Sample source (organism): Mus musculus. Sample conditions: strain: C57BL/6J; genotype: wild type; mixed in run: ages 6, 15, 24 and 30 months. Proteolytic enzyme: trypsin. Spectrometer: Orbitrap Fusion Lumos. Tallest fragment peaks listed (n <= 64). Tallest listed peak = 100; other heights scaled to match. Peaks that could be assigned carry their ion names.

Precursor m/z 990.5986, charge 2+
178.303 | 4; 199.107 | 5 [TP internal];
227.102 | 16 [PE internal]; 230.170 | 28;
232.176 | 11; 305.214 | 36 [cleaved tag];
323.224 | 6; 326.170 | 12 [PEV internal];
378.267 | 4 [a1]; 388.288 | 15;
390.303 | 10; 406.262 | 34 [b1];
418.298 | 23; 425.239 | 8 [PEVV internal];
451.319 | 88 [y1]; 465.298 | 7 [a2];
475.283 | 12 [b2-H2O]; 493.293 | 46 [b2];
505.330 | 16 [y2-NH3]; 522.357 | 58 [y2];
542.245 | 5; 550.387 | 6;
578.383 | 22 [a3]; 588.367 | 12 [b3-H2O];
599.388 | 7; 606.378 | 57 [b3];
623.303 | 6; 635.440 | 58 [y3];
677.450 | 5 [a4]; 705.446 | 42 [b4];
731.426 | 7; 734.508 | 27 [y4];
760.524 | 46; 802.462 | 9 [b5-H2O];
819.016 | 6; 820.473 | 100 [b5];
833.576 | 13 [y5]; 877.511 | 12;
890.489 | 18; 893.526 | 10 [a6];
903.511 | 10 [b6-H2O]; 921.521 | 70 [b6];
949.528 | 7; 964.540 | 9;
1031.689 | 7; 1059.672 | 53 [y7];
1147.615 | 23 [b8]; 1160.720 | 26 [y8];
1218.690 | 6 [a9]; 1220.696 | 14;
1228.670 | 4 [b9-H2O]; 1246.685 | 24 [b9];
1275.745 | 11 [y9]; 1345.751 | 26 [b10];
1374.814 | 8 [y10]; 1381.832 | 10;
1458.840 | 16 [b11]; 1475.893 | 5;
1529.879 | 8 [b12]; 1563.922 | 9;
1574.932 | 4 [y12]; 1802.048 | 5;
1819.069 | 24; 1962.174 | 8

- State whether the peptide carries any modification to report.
  Yes. To be listed: a TMTpro tag on the N-terminus and a TMTpro tag on K13.

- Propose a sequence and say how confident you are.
  (tmtpro)-TSIVDTPEVVLAK(tmtpro), 0.99

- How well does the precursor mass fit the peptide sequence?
  The mass error is +1.3 ppm, as the calculated m/z is 990.5973.

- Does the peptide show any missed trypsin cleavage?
  There are none.

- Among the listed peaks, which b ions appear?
  b1, b2, b3, b4, b5, b6, b8, b9, b10, b11 and b12.

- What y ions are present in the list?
  y1, y2, y3, y4, y5, y7, y8, y9, y10 and y12.